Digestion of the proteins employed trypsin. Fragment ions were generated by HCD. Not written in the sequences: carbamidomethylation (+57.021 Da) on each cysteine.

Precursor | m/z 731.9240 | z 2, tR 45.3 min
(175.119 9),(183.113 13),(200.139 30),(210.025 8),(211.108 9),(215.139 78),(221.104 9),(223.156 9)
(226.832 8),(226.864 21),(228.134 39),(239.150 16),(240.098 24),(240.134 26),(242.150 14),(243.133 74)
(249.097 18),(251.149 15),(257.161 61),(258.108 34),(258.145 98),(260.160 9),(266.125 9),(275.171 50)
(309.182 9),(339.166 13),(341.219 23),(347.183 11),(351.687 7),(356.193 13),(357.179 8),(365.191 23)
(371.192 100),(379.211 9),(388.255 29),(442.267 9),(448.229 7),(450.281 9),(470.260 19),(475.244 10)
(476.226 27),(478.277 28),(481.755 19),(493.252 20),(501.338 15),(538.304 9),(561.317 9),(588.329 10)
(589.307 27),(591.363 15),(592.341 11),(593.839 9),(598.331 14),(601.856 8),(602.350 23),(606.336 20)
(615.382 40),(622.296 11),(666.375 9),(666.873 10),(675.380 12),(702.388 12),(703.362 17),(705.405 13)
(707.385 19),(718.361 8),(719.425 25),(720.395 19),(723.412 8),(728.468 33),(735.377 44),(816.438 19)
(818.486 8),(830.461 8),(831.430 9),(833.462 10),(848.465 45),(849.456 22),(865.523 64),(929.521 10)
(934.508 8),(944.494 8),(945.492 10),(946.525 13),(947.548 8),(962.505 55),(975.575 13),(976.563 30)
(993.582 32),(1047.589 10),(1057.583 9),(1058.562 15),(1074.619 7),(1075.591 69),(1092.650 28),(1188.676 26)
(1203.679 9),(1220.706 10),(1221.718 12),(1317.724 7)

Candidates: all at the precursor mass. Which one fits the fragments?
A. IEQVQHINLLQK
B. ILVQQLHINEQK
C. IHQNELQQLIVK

Result: A, IEQVQHINLLQK. Match counts for b and y ions: 19 for A, 3 for B and 7 for C.

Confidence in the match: 99%
Peak assignments: int QV-CO (200.139), a2 (215.139), int HI-CO (223.156), int QV (228.134), int EQ-H2O (240.098), int LQ (242.150), b2 (243.133), int HI (251.149), y2-H2O (257.161), int EQ (258.108), y2-NH3 (258.145), int QH (266.125), y2 (275.171), int EQV-H2O (339.166), int INL (341.219), int QVQ (356.193), int EQV (357.179), int VQH (365.191), b3 (371.192), int QHI (379.211), y3 (388.255), a4 (442.267), b4 (470.260), int VQHI (478.277), b8++ (481.755), int QVQH (493.252), y4 (501.338), y10-NH3++ (602.350), y5 (615.382), y11-H2O++ (666.375), y11-H2O++ isotope (666.873), y11++ (675.380), a6 (707.385), precursor-NH3++ (723.412), y6 (728.468), b6 (735.377), b7-NH3 (831.430), b7 (848.465), y7 (865.523), a8 (934.508), b8-H2O (944.494), b8 (962.505), y8-NH3 (976.563), y8 (993.582), a9 (1047.589), b9-H2O (1057.583), b9-NH3 (1058.562), b9 (1075.591), y9 (1092.650), b10 (1188.676), y10-NH3 (1203.679), y10 (1220.706), y10 isotope (1221.718)